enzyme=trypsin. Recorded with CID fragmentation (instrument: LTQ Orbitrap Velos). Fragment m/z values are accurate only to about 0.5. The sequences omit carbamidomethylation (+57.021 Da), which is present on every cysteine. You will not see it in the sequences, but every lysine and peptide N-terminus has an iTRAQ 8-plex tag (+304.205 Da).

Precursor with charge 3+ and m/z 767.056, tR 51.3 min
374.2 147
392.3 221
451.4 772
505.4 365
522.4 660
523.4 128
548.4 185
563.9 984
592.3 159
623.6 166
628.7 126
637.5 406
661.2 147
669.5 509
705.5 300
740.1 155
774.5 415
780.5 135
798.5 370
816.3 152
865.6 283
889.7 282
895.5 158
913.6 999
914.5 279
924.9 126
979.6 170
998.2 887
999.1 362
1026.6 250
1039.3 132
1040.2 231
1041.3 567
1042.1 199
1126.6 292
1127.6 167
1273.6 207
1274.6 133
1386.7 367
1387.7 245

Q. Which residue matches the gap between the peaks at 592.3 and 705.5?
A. The gap comes to 113.2. The residue that fits is leucine or isoleucine (L/I), residue mass 113.1.

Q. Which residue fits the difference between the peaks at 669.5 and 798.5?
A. The spacing of 129.0 matches glutamate (E), whose residue mass is 129.0.

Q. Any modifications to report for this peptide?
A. The answer is yes: oxidation on M7 and oxidation on M12.

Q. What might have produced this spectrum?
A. SLSLCNM[Oxidation]FLDEM[Oxidation]AK
Certainty: confident

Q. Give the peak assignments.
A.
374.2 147 ?
392.3 221 b1
451.4 772 y1
505.4 365 b2
522.4 660 y2
523.4 128 y2 isotope
548.4 185 ?
563.9 984 b7^2+
592.3 159 b3
623.6 166 ?
628.7 126 ?
637.5 406 b8^2+
661.2 147 y8^2+
669.5 509 y3
705.5 300 b4
740.1 155 ?
774.5 415 ?
780.5 135 y4-H2O
798.5 370 y4
816.3 152 b11^2+
865.6 283 b5
889.7 282 b12^2+
895.5 158 y5-H2O
913.6 999 y5
914.5 279 y5 isotope
924.9 126 b13^2+
979.6 170 b6
998.2 887 ?
999.1 362 ?
1026.6 250 y6
1039.3 132 ?
1040.2 231 ?
1041.3 567 ?
1042.1 199 ?
1126.6 292 b7
1127.6 167 b7 isotope
1273.6 207 b8
1274.6 133 b8 isotope
1386.7 367 b9
1387.7 245 b9 isotope

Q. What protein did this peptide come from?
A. Nck-associated protein 1 (Nckap1, P55161, Rattus norvegicus), residues 595 to 608.

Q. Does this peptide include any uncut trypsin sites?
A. No missed cleavages.

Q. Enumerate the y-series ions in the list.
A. y1, y2, y3, y4, y5, y6 and y8.